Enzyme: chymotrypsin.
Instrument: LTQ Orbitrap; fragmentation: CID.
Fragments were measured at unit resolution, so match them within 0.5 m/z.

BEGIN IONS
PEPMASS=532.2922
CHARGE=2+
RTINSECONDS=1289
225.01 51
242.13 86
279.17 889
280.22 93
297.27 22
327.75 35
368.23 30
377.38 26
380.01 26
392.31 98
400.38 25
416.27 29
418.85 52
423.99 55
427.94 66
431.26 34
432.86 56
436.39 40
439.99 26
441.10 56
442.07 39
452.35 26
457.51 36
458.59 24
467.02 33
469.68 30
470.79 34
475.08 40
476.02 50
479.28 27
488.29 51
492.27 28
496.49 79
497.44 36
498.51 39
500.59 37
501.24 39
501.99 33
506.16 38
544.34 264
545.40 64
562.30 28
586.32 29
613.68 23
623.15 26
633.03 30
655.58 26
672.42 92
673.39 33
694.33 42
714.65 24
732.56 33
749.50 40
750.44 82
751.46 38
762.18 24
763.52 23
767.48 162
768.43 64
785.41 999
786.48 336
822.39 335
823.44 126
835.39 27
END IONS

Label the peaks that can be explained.
225.01 (b2-NH3+), 242.13 (b2+), 279.17 (y2+), 392.31 (y3+), 479.28 (y4+), 672.42 (b7+), 673.39 (b7+ iso1), 694.33 (y7+), 767.48 (b8-H2O+), 785.41 (b8+), 786.48 (b8+ iso1), 822.39 (y8+), 823.44 (y8+ iso1)

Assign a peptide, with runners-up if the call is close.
{"LQKASGSLPY": 0.99}

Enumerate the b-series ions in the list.
b2, b7 and b8.

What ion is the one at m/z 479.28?
m/z 479.28 is due to y4+, that is, the last 4 residues (SLPY), charge 1+.